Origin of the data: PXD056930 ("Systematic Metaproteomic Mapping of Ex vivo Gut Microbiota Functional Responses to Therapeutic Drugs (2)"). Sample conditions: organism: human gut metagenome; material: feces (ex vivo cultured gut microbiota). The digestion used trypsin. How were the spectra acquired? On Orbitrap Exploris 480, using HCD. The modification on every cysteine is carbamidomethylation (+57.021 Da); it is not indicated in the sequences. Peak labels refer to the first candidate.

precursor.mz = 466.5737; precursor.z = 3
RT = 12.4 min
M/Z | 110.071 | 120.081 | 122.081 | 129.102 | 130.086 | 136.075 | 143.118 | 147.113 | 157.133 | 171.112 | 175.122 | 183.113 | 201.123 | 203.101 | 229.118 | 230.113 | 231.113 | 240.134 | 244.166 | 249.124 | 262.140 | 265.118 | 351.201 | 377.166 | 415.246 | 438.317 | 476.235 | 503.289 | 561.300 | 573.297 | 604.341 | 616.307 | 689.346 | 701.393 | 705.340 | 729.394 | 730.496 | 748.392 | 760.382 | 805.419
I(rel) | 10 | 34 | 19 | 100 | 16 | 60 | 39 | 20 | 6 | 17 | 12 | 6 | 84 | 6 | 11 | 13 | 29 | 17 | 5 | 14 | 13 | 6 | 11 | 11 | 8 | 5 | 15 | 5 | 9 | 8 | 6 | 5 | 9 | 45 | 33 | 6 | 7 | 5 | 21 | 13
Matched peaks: 120.081 -> imm. F | 129.102 -> y_1-H2O | 130.086 -> y_1-NH3 | 136.075 -> imm. Y | 147.113 -> y_1 | 249.124 -> a_2 | 351.201 -> y_6(2+) | 415.246 -> y_7(2+) | 503.289 -> y_4 | 561.300 -> y_9(2+) | 604.341 -> y_5 | 701.393 -> y_6
Possible sequences:
1. EFYEKPTAERK (0.99)
Explained intensity: 43% | Bonds covered: 6 of 10 | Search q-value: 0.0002 | Measured neutral mass: 1396.699 Da | Order not fixed by the main ion series: E1-F2, Y3-E4, A8-R10